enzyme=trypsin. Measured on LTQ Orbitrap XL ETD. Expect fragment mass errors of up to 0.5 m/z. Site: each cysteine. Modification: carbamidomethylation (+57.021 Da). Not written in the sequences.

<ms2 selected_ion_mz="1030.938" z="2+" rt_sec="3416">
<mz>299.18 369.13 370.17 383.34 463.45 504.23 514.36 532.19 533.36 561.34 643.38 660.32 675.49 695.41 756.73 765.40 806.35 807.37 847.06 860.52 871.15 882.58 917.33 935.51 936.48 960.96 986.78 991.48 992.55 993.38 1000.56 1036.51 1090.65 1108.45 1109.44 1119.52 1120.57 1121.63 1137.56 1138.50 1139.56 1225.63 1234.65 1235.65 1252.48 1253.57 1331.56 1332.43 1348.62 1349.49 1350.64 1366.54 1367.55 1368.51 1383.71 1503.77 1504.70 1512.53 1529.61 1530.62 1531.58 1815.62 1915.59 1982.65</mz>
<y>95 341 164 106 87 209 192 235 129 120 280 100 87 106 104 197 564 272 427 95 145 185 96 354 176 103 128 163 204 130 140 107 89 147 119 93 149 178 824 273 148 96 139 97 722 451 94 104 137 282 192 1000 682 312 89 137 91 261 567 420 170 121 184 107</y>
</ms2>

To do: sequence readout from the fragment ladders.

In neutral form, the 2+ precursor at m/z 1030.938 has a mass of 2059.861 Da.

From the C-terminus, the y series, with water plus one proton (19.018) as its origin:
y? 383.34: +364.32 = a gap that this step does not resolve
y? 514.36: +131.02 = M
y? 643.38: +129.02 = E
y? 806.35: +162.97 = Y
y? 935.51: +129.16 = E
y? 1036.51: +101.00 = T
y? 1137.56: +101.05 = T
y? 1252.48: +114.92 = D
y? 1366.54: +114.06 = N
y? 1529.61: +163.07 = Y
The whole peptide (MH+) lies 531.26 above the last y ion, matching a gap that this step does not resolve

b series, N-terminal end first, starting from the mass of a proton (1.007):
b? 369.13: +368.12 = a gap that this step does not resolve
b? 532.19: +163.06 = Y
b? 1815.62: +1283.43 = a gap that this step does not resolve
From: last b ion; to: whole peptide (MH+ - H2O); difference: 227.24 = possibly A + R, or K/Q + V, or L/I + N

The complement of y 383.34 lies 137.08 from b 1815.62: H

Together the steps give (368.12 Da)YYNDTTEYEMH(227.24 Da), with each open stretch written as its mass.

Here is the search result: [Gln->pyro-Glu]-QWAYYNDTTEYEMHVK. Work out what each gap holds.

368.12 Da is [Gln->pyro-Glu]-QWA, whose residues add up to 368.148.
227.24 Da is VK, whose residues add up to 227.163.
Total: 2059.862 Da calculated, 2059.861 Da from the precursor.

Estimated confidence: 99%
What each peak is: 369.13 b3, 383.34 y3, 504.23 a4, 514.36 y4, 532.19 b4, 643.38 y5, 765.40 y12^2, 806.35 y6, 807.37 y6+i, 847.06 y13^2, 882.58 y14^2, 917.33 y7-H2O, 935.51 y7, 936.48 y7+i, 1036.51 y8, 1108.45 b9-H2O, 1119.52 y9-H2O, 1137.56 y9, 1138.50 y9+i, 1252.48 y10, 1253.57 y10+i, 1348.62 y11-H2O, 1349.49 y11-NH3, 1350.64 y11-NH3+i, 1366.54 y11, 1367.55 y11+i, 1512.53 y12-NH3, 1529.61 y12, 1530.62 y12+i, 1815.62 b14